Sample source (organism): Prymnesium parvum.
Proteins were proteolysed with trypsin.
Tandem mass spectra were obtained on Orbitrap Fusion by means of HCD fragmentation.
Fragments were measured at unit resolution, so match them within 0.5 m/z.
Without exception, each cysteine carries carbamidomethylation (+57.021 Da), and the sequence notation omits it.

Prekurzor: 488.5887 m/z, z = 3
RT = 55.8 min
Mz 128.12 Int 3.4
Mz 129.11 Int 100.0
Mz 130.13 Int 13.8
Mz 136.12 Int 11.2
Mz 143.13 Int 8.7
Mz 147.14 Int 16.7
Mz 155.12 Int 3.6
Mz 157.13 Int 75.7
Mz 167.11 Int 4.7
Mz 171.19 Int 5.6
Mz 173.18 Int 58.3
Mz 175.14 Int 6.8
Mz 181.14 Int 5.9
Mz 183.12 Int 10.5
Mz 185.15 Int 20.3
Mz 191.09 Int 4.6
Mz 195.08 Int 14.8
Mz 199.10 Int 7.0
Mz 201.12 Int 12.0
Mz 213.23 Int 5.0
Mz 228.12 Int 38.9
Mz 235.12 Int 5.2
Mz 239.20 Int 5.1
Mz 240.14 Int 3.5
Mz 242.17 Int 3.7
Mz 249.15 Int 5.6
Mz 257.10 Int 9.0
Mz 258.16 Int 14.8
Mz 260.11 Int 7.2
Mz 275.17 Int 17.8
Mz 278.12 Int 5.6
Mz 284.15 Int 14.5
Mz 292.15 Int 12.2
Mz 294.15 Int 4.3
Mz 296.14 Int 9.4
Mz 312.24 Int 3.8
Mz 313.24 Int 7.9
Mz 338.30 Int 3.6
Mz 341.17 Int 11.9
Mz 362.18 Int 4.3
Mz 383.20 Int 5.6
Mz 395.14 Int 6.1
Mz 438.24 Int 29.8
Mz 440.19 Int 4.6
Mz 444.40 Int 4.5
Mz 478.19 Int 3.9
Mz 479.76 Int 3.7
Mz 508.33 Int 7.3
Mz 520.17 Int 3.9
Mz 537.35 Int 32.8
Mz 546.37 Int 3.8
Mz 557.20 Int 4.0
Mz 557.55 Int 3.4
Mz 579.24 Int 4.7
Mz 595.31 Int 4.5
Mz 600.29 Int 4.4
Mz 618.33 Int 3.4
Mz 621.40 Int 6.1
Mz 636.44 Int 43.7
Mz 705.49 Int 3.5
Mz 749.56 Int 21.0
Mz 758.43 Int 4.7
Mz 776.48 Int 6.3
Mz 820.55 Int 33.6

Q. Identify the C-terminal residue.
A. Lysine (K)

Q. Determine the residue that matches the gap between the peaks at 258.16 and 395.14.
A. The two peaks differ by 136.98; this matches histidine (H), residue mass 137.06.

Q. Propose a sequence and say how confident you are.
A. TVGHTVTM(+15.99)LTM(+15.99)LK (confident)

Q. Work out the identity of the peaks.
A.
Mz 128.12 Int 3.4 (unassigned)
Mz 129.11 Int 100.0 (y1-H2O)
Mz 130.13 Int 13.8 (unassigned)
Mz 136.12 Int 11.2 (unassigned)
Mz 143.13 Int 8.7 (unassigned)
Mz 147.14 Int 16.7 (y1)
Mz 155.12 Int 3.6 (unassigned)
Mz 157.13 Int 75.7 (unassigned)
Mz 167.11 Int 4.7 (unassigned)
Mz 171.19 Int 5.6 (unassigned)
Mz 173.18 Int 58.3 (a2)
Mz 175.14 Int 6.8 (unassigned)
Mz 181.14 Int 5.9 (unassigned)
Mz 183.12 Int 10.5 (b2-H2O)
Mz 185.15 Int 20.3 (unassigned)
Mz 191.09 Int 4.6 (unassigned)
Mz 195.08 Int 14.8 (unassigned)
Mz 199.10 Int 7.0 (unassigned)
Mz 201.12 Int 12.0 (b2)
Mz 213.23 Int 5.0 (unassigned)
Mz 228.12 Int 38.9 (unassigned)
Mz 235.12 Int 5.2 (unassigned)
Mz 239.20 Int 5.1 (unassigned)
Mz 240.14 Int 3.5 (unassigned)
Mz 242.17 Int 3.7 (unassigned)
Mz 249.15 Int 5.6 (unassigned)
Mz 257.10 Int 9.0 (unassigned)
Mz 258.16 Int 14.8 (b3)
Mz 260.11 Int 7.2 (y2)
Mz 275.17 Int 17.8 (unassigned)
Mz 278.12 Int 5.6 (unassigned)
Mz 284.15 Int 14.5 (unassigned)
Mz 292.15 Int 12.2 (unassigned)
Mz 294.15 Int 4.3 (unassigned)
Mz 296.14 Int 9.4 (unassigned)
Mz 312.24 Int 3.8 (unassigned)
Mz 313.24 Int 7.9 (unassigned)
Mz 338.30 Int 3.6 (unassigned)
Mz 341.17 Int 11.9 (unassigned)
Mz 362.18 Int 4.3 (unassigned)
Mz 383.20 Int 5.6 (unassigned)
Mz 395.14 Int 6.1 (b4)
Mz 438.24 Int 29.8 (unassigned)
Mz 440.19 Int 4.6 (unassigned)
Mz 444.40 Int 4.5 (unassigned)
Mz 478.19 Int 3.9 (unassigned)
Mz 479.76 Int 3.7 (unassigned)
Mz 508.33 Int 7.3 (y4)
Mz 520.17 Int 3.9 (unassigned)
Mz 537.35 Int 32.8 (unassigned)
Mz 546.37 Int 3.8 (unassigned)
Mz 557.20 Int 4.0 (unassigned)
Mz 557.55 Int 3.4 (unassigned)
Mz 579.24 Int 4.7 (unassigned)
Mz 595.31 Int 4.5 (b6)
Mz 600.29 Int 4.4 (unassigned)
Mz 618.33 Int 3.4 (unassigned)
Mz 621.40 Int 6.1 (y5)
Mz 636.44 Int 43.7 (unassigned)
Mz 705.49 Int 3.5 (unassigned)
Mz 749.56 Int 21.0 (unassigned)
Mz 758.43 Int 4.7 (unassigned)
Mz 776.48 Int 6.3 (unassigned)
Mz 820.55 Int 33.6 (unassigned)

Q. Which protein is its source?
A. Arginosuccinase (AB1Y20_010245, A0AB34K6M7), residues 299 to 311.

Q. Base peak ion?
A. The peak at m/z 129.11 is y1-H2O: the last residue (K), charge 1+ after loss of water.